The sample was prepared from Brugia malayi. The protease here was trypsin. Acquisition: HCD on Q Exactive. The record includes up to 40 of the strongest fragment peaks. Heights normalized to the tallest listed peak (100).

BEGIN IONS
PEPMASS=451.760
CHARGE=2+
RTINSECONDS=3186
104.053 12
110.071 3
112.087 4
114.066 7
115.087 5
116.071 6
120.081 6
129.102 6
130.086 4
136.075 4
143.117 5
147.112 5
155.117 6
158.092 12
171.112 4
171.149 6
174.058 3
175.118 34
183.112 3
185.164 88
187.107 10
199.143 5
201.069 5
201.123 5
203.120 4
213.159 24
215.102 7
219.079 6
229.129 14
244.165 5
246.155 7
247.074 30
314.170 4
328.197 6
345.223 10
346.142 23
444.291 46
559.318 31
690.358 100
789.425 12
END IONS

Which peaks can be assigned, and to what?
175.118	y1 +R
246.155	y2 +A
345.223	y3 +V
444.291	y4 +V
559.318	y5 +D
690.358	y6 +M
789.425	y7 +V
213.159	b2 +LV
158.092	y1-NH3
229.129	y2-NH3
328.197	y3-NH3
185.164	a2
143.117	VA-CO internal
171.112	VA internal
171.149	VV-CO internal
187.107	DV-CO internal
199.143	VV internal
215.102	DV internal
219.079	MD-CO internal
247.074	MD internal
314.170	DVV internal
346.142	VMD internal
104.053	Imm-M
112.087	Imm-R-NH3

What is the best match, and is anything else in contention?
LVMDVVAR
Est. probability: 0.99

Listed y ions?
y1, y2, y3, y4, y5, y6 and y7.

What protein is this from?
Guanine nucleotide-binding protein G(O), alpha subunit, putative (Bma-goa-1, A0A4E9FNQ2), residues 106 to 113.